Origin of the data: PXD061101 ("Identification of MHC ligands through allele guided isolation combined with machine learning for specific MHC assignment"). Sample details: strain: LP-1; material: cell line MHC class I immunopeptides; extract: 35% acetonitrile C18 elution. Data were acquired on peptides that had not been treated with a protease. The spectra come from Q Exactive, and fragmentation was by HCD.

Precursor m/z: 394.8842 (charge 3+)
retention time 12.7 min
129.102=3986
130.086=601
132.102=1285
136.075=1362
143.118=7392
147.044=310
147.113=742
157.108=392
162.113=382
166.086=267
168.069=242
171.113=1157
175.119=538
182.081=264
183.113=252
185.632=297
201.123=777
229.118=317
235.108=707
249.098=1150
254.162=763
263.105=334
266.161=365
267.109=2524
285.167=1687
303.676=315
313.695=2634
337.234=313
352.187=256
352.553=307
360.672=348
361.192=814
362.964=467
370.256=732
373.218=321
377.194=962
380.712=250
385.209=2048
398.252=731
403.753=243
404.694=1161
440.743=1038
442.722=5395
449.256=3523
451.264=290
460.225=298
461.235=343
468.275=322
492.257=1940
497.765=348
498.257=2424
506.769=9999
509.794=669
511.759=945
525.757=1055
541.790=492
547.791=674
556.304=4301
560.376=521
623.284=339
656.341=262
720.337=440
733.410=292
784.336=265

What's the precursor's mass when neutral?
1181.631 Da, where the mass equals 3 times (m/z − 1.00728).

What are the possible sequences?
AVDFQRRYK (confidence 99%)

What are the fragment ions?
y7 2+ = 506.769, a2 = 143.118, y8 2+ = 556.304, y1-H2O = 129.102, y6 2+ = 449.256, y7-NH3 2+ = 498.257, QR internal = 285.167, imm. Y = 136.075, b2 = 171.113, y6-NH3 2+ = 440.743, y1 = 147.113, y8-NH3 2+ = 547.791, y1-NH3 = 130.086, y7-H2O 2+ = 497.765, y5-NH3 = 733.410

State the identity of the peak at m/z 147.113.
That's y1 at m/z 147.113, in other words the last residue (K), charge 1+.